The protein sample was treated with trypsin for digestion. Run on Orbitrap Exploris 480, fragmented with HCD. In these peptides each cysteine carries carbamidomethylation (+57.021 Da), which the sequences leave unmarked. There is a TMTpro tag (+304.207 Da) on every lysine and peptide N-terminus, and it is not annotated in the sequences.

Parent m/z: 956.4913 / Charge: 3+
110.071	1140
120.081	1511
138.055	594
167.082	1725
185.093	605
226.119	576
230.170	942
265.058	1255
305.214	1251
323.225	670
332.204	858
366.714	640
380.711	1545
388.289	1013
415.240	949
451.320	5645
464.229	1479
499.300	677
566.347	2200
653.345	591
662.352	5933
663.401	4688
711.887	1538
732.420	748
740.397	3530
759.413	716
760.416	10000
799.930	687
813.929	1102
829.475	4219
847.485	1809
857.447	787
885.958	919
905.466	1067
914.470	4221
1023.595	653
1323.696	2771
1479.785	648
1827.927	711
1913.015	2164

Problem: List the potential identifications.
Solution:
* RQSSIFGGADVGFSGGIPS[+79.9663]PDK 0.99

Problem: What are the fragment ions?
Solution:
- Imm-F, 120.081
- internal PS[+79.9663], 265.058
- intact tag, 305.214
- y3++, 332.204
- y4-H3PO4++, 366.714
- y5-H3PO4++, 415.240
- y1, 451.320
- y5++, 464.229
- y2, 566.347
- b10-H2O++, 653.345
- b10++, 662.352
- y3, 663.401
- b11++, 711.887
- y4-H3PO4, 732.420
- b12++, 740.397
- b13++, 813.929
- y5-H3PO4, 829.475
- b14++, 857.447
- b15++, 885.958
- b16-H2O++, 905.466
- b16++, 914.470
- b6, 1023.595
- b10, 1323.696
- b12, 1479.785
- b16, 1827.927

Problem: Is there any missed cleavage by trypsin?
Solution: The peptide has 1, after R1.

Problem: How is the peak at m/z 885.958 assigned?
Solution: The ion b15++ accounts for m/z 885.958: the first 15 residues (RQSSIFGGADVGFSG), charge 2+.

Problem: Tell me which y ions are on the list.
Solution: y1, y2, y3 and y5.